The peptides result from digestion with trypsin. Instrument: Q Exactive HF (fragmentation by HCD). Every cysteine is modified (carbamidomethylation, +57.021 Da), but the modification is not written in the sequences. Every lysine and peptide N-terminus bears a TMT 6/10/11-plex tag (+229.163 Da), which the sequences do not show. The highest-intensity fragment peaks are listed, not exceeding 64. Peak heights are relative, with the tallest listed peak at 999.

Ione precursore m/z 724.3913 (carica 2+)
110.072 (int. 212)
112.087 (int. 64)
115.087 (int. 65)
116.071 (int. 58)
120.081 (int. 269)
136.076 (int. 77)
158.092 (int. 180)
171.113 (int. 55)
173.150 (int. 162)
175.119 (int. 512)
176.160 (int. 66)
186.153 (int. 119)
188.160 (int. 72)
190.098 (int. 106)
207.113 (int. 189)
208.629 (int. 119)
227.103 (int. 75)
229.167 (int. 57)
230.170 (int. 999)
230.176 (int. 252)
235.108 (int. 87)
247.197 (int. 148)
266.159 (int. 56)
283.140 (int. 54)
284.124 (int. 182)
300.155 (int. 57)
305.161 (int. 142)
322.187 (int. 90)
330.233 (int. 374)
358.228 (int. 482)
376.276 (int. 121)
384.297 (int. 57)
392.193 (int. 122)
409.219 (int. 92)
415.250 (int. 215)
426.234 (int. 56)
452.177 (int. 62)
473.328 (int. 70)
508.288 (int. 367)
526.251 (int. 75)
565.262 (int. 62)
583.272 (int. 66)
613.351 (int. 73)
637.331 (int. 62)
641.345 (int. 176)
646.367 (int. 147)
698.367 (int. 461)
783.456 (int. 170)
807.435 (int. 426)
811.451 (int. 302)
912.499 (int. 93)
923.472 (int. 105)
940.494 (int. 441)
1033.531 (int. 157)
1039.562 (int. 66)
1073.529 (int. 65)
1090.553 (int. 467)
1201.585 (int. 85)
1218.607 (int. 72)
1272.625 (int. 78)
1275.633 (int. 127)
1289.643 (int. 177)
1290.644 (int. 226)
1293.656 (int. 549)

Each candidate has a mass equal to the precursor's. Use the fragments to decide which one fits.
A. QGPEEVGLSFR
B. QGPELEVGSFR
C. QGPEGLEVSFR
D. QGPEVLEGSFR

Answer: C
b and y ions that find a matching peak: 10 for A, 10 for B, 15 for C and 10 for D.

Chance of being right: 99%
Assigned peaks:
112.087 → imm(R-NH3)
120.081 → imm(F)
158.092 → y1-NH3
171.113 → int. GL
175.119 → y1
207.113 → int. SF-CO
227.103 → int. PE
230.170 → tag ion
235.108 → int. SF
284.124 → int. GPE
300.155 → int. EGL
305.161 → y2-NH3
322.187 → y2
330.233 → a1
358.228 → b1
392.193 → y3-NH3
409.219 → y3
415.250 → b2
508.288 → y4
526.251 → int. PEGLE
613.351 → a4
637.331 → y5
641.345 → b4
698.367 → b5
783.456 → a6
807.435 → y7
811.451 → b6
912.499 → a7
923.472 → b7-NH3
940.494 → b7
1033.531 → y9
1039.562 → b8
1073.529 → y10-NH3
1090.553 → y10